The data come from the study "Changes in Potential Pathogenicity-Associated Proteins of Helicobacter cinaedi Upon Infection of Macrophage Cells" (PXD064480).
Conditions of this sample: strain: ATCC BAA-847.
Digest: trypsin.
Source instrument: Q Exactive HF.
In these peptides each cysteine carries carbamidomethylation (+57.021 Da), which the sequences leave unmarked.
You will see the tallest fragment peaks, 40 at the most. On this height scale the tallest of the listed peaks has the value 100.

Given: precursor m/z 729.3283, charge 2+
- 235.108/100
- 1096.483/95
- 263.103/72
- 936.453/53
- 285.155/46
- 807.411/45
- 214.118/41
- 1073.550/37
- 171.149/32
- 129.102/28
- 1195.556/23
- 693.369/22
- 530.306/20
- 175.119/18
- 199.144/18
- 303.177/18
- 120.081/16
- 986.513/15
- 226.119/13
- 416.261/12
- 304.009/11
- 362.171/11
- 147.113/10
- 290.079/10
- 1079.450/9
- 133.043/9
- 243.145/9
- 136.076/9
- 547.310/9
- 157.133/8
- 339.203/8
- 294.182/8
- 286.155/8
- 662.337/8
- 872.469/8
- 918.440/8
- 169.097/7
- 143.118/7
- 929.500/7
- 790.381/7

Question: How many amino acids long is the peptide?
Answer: 11 amino acid residues.

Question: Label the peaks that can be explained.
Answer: {"y1 +R": 175.119, "y2 +Q": 303.177, "y3 +I": 416.261, "y4 +N": 530.306, "y5 +Y": 693.369, "y6 +N": 807.411, "y7 +E": 936.453, "y8 +C": 1096.483, "y9 +V": 1195.556, "b2 +DF": 263.103, "b3 +V": 362.171, "y2-NH3": 286.155, "y6-NH3": 790.381, "y7-H2O": 918.440, "y8-NH3": 1079.450, "a2": 235.108, "int(CE)": 290.079, "imm. F": 120.081, "imm. C(cam)": 133.043, "imm. Y": 136.076}

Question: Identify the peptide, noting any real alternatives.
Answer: DFVCENYNIQR
Posterior probability: 99%

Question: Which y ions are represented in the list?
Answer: y1, y2, y3, y4, y5, y6, y7, y8 and y9.

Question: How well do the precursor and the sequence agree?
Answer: Theoretical m/z 729.3275; mass error +1.1 ppm.

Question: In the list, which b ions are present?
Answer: b2 and b3.